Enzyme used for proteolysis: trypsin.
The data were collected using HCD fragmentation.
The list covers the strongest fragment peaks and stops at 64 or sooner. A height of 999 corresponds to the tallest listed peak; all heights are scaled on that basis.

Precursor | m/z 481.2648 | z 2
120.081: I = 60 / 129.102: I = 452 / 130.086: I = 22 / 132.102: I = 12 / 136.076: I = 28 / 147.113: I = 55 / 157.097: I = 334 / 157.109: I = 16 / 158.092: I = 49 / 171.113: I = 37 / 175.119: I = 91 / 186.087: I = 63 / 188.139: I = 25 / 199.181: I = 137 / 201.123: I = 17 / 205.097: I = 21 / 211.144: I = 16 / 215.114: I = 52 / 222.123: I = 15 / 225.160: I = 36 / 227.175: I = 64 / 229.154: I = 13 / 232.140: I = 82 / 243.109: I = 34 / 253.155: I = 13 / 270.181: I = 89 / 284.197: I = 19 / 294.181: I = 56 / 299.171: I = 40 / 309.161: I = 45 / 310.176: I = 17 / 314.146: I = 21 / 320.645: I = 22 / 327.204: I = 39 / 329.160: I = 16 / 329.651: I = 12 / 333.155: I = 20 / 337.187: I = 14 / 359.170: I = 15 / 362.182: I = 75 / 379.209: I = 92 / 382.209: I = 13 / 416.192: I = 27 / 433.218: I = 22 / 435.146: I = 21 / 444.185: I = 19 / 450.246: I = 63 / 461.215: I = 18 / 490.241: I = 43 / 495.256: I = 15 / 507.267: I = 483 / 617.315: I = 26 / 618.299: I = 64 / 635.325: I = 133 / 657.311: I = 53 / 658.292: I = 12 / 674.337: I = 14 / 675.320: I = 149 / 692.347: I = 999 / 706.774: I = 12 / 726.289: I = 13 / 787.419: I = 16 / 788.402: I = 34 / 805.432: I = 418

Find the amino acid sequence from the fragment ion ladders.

Precursor record: m/z 481.2648 | charge 2+ | neutral mass 960.515 Da.

The y series is read from the C-terminus and starts from water plus a proton (19.018):
y1 175.119: +156.101 = R
y2 232.140: +57.021 = G
y3 379.209: +147.069 = F
y4 450.246: +71.037 = A
y5 507.267: +57.021 = G
y6 635.325: +128.058 = Q
y7 692.347: +57.022 = G
y8 805.432: +113.085 = L/I
Mass difference, last y ion to MH+: 156.09 = a mass that would fit R, or G + V

b series, read from the N-terminus, starting from a proton (1.007):
b? 157.097: +156.090 = a mass that would fit R, or G + V
b? 270.181: +113.084 = L/I
b? 327.204: +57.023 = G

These steps get as far as [156.090 Da]LGQGAFGR, leaving the gaps open. Leu and Ile weigh the same, so both are written L.

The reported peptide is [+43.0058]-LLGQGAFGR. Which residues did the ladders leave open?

[+43.0058]-L accounts for the 156.090 gap (calc. 156.090).
Calculated mass 960.514 Da; observed 960.515 Da.

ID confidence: 99%
Labelled peaks:
120.08	imm F
129.10	a1
157.10	b1
157.11	y1-H2O
158.09	y1-NH3
171.11	internal-LG
175.12	y1
186.09	internal-GQ
205.10	internal-FG
215.11	y2-NH3
232.14	y2
243.11	internal-GQG
270.18	b2
299.17	internal-LGQ
314.15	internal-GQGA
327.20	b3
333.16	internal-GAFG
362.18	y3-NH3
379.21	y3
433.22	y4-NH3
450.25	y4
490.24	y5-NH3
495.26	b5-NH3
507.27	y5
618.30	y6-NH3
635.33	y6
675.32	y7-NH3
692.35	y7
788.40	y8-NH3
805.43	y8